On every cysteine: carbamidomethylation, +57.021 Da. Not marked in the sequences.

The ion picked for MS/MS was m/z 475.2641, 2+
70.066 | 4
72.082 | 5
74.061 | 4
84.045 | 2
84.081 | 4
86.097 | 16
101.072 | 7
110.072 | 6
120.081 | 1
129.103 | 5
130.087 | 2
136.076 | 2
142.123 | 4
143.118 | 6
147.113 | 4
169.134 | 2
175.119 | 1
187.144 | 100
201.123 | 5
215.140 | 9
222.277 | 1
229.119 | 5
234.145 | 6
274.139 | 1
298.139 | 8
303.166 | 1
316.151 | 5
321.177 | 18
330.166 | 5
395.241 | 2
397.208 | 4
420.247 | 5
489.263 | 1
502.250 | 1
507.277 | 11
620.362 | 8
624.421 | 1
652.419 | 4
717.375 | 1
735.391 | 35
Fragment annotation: {"y1": 147.113, "y2": 234.145, "y3": 321.177, "y4": 420.247, "y5": 507.277, "y6": 620.362, "y7": 735.391, "b2": 215.140, "b3": 330.166, "y1-H2O": 129.103, "y1-NH3": 130.087, "y3-H2O": 303.166, "y5-H2O": 489.263, "y7-H2O": 717.375, "a1": 74.061, "a2": 187.144, "int(LS)": 201.123, "int(ID)": 229.119, "int(SVS)": 274.139, "int(DLS-H2O)": 298.139, "int(DLS)": 316.151, "Imm-V": 72.082, "Imm-K-NH3": 84.081, "Imm-L/I": 86.097}
Likeliest peptide: TIDLSVSSK (confidence 0.99)
Modified residues: none
Molecular formula: C40H72N10O16
Bonds covered: 7 of 8
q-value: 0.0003
Species: Verticillium dahliae
Observed mass: 948.514 Da
Order taken from the database: T1-I2

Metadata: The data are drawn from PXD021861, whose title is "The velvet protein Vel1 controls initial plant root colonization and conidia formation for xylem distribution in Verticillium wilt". The specimen is from Verticillium dahliae JR2. Mycelium grown 72 h in potato dextrose medium; lysate GFP-Trap pull-down, glycine elution, chloroform-methanol precipitation, RapiGest, trypsin digestion, StageTip cleanup; nanoLC on PepMap C18 50 cm column, Q Exactive HF, HCD, label-free quantification. Sample conditions: strain: JR2; material: mycelium; medium: potato dextrose medium; time: 72 h growth; extract: GFP-Trap affinity pull-down. Digest: trypsin. Run on Q Exactive HF. Fragments with a clear isotope pattern were recalculated as singly charged ions.